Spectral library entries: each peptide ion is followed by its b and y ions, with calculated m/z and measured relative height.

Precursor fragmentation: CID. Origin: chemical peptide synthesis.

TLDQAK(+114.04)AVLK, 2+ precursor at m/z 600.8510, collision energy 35
1054.59(24.00) b9;
986.56(64.99) y8;
941.51(21.00) b8;
871.54(18.01) y7;
842.44(9.00) b7;
771.40(15.00) b6;
743.48(36.01) y6;
672.44(37.01) y5;
550.33(17.00) y9^2+;
529.26(18.99) b5;
527.80(2.00) b9^2+;
493.79(100.00) y8^2+;
471.26(1.00) b8^2+;
458.22(10.00) b4;
436.27(5.00) y7^2+;
430.30(31.01) y4;
372.24(2.00) y6^2+;
359.27(11.00) y3;
330.17(11.00) b3;
260.20(14.00) y2;
215.14(16.00) b2

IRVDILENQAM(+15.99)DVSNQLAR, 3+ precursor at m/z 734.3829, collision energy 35
1414.70(1.00) b12;
1299.67(1.00) b11;
1248.60(1.00) y11;
1152.64(7.00) b10;
1120.54(13.00) y10;
1081.60(10.00) b9;
1049.50(26.00) y9;
1014.01(21.00) b18^2+;
978.50(23.00) b17^2+;
966.48(1.00) y17^2+;
953.54(8.00) b8;
921.95(15.00) b16^2+;
902.47(28.00) y8;
859.43(3.00) y15^2+;
857.93(4.00) b15^2+;
839.50(23.00) b7;
802.89(5.00) y14^2+;
800.90(9.00) b14^2+;
787.44(16.00) y7;
757.39(38.99) b13^2+;
746.35(2.00) y13^2+;
710.46(18.99) b6;
707.85(40.99) b12^2+;
688.37(100.00) y6;
681.83(17.00) y12^2+;
650.34(15.00) b11^2+;
624.80(4.00) y11^2+;
601.34(22.00) y5;
597.37(13.00) b5;
576.82(20.00) b10^2+;
560.77(6.00) y10^2+;
541.30(11.00) b9^2+;
525.26(8.00) y9^2+;
487.30(8.00) y4;
484.29(6.00) b4;
477.27(4.00) b8^2+;
420.25(1.00) b7^2+;
359.24(10.00) y3;
270.19(1.00) b2;
246.16(8.00) y2

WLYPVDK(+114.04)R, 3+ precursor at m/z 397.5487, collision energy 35
774.38(4.00) b6;
728.40(4.00) y5;
659.36(2.00) b5;
631.35(3.00) y4;
560.29(23.00) b4;
532.28(71.00) y3;
502.78(17.00) y7^2+;
463.23(9.00) b3;
446.24(100.00) y6^2+;
417.26(17.00) y2;
364.71(32.01) y5^2+;
316.18(13.00) y4^2+;
300.17(24.00) b2;
266.65(13.00) y3^2+;
209.13(23.00) y2^2+;
175.12(6.00) y1

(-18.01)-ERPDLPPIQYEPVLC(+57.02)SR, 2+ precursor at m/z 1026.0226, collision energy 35
1876.93(1.00) b16;
1789.89(1.00) b15;
1783.90(9.00) y15;
1629.86(4.00) b14;
1571.83(85.99) y13;
1516.78(5.00) b13;
1458.74(85.99) y12;
1361.69(10.00) y11;
1320.66(29.00) b11;
1264.64(2.00) y10;
1191.62(4.00) b10;
1151.55(6.00) y9;
970.51(1.00) y16^2+;
900.49(4.00) b8;
892.46(1.00) y15^2+;
860.43(5.00) y7;
843.93(1.00) y14^2+;
731.39(38.99) y6;
729.87(22.00) y12^2+;
690.36(1.00) b6;
593.30(32.01) b5;
535.27(2.00) y4;
480.22(100.00) b4;
422.18(1.00) y3;
365.19(1.00) b3

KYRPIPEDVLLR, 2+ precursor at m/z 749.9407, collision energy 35
1324.76(15.00) b11;
1211.68(5.00) b10;
1098.59(5.00) b9;
1051.61(71.00) y9;
999.53(91.02) b8;
884.50(16.00) b7;
841.48(13.00) y7;
685.89(12.00) y11^2+;
662.88(2.00) b11^2+;
658.40(8.00) b5;
615.38(18.01) y5;
606.34(7.00) b10^2+;
604.36(9.00) y10^2+;
549.80(5.00) b9^2+;
545.32(2.00) b4;
500.36(100.00) y4;
448.27(25.00) b3;
421.24(1.00) y7^2+;
401.29(2.00) y3;
288.20(2.00) y2

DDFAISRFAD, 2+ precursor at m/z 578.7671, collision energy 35
1023.49(9.00) b9;
952.45(22.00) b8;
926.47(7.00) y8;
805.38(17.00) b7;
779.40(12.00) y7;
708.37(26.00) y6;
649.28(8.00) b6;
595.28(47.00) y5;
562.25(100.00) b5;
521.25(9.00) y9^2+;
512.25(77.00) b9^2+;
508.25(13.00) y4;
476.73(13.00) b8^2+;
463.74(11.00) y8^2+;
449.17(24.00) b4;
403.20(6.00) b7^2+;
378.13(10.00) b3;
352.15(8.00) y3;
231.06(4.00) b2;
205.08(5.00) y2

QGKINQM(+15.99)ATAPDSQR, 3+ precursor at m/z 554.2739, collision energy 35
1059.53(3.00) b10;
845.41(5.00) y8;
774.37(23.00) y7;
766.88(3.00) y14^2+;
743.85(2.00) b14^2+;
738.37(3.00) y13^2+;
679.82(4.00) b13^2+;
674.32(11.00) y12^2+;
673.33(32.01) y6;
669.37(4.00) b6;
636.31(12.00) b12^2+;
617.78(3.00) y11^2+;
602.29(100.00) y5;
541.31(4.00) b5;
530.27(34.01) b10^2+;
505.24(11.00) y4;
496.73(10.00) y9^2+;
494.75(17.00) b9^2+;
444.22(11.00) b8^2+;
427.27(4.00) b4;
423.21(2.00) y8^2+;
408.71(5.00) b7^2+;
390.21(7.00) y3;
387.69(4.00) y7^2+;
337.17(4.00) y6^2+;
303.18(1.00) y2;
301.65(24.00) y5^2+;
271.16(2.00) b5^2+

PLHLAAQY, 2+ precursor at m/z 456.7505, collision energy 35
731.42(71.00) b7;
702.36(1.00) y6;
603.36(29.00) b6;
565.30(4.00) y5;
532.32(24.00) b5;
461.29(4.00) b4;
381.18(11.00) y3;
366.21(100.00) b7^2+;
348.20(9.00) b3;
310.14(14.00) y2;
302.18(7.00) b6^2+;
266.67(2.00) b5^2+;
182.08(33.01) y1

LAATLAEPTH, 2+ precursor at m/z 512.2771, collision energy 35
910.46(3.00) y9;
868.48(1.00) b9;
839.43(33.01) y8;
768.39(26.00) y7;
670.38(15.00) b7;
667.34(35.01) y6;
554.26(100.00) y5;
541.33(16.00) b6;
483.22(32.01) y4;
470.30(42.99) b5;
420.22(13.00) y8^2+;
357.21(17.00) b4;
354.18(26.00) y3;
334.17(2.00) y6^2+;
257.12(2.00) y2;
256.17(7.00) b3;
185.13(11.00) b2;
156.08(1.00) y1

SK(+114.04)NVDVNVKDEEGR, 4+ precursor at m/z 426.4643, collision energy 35
757.38(2.00) b6;
687.34(3.00) y12^2+;
658.32(23.00) b5;
630.31(5.00) y11^2+;
605.25(3.00) y5;
580.78(77.98) y10^2+;
543.29(13.00) b4;
539.27(1.00) y13^3+;
523.27(71.00) y9^2+;
491.24(2.00) b12^3+;
490.23(1.00) y4;
485.75(6.00) b8^2+;
473.73(100.00) y8^2+;
458.56(14.00) y12^3+;
444.22(8.00) b3;
436.22(2.00) b7^2+;
420.55(13.00) y11^3+;
416.71(37.99) y7^2+;
405.21(5.00) b10^3+;
387.52(11.00) y10^3+;
379.20(18.01) b6^2+;
367.18(13.00) y6^2+;
366.87(2.00) b9^3+;
361.18(3.00) y3;
349.18(25.00) y9^3+;
330.18(29.00) b2;
316.16(10.00) y8^3+;
303.13(1.00) y5^2+;
272.15(9.00) b4^2+;
232.14(5.00) y2;
165.59(1.00) b2^2+

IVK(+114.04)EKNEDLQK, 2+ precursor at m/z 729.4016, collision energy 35
1311.69(11.00) b10;
1245.64(7.00) y9;
1183.63(26.00) b9;
1070.55(35.01) b8;
1003.51(35.01) y8;
955.52(9.00) b7;
874.46(17.00) y7;
826.48(3.00) b6;
746.37(15.00) y6;
712.44(16.00) b5;
672.86(30.00) y10^2+;
656.35(13.00) b10^2+;
632.33(12.00) y5;
623.33(100.00) y9^2+;
592.32(4.00) b9^2+;
584.34(9.00) b4;
535.78(6.00) b8^2+;
503.28(13.00) y4;
455.30(17.00) b3;
437.74(2.00) y7^2+;
388.26(32.01) y3;
275.17(9.00) y2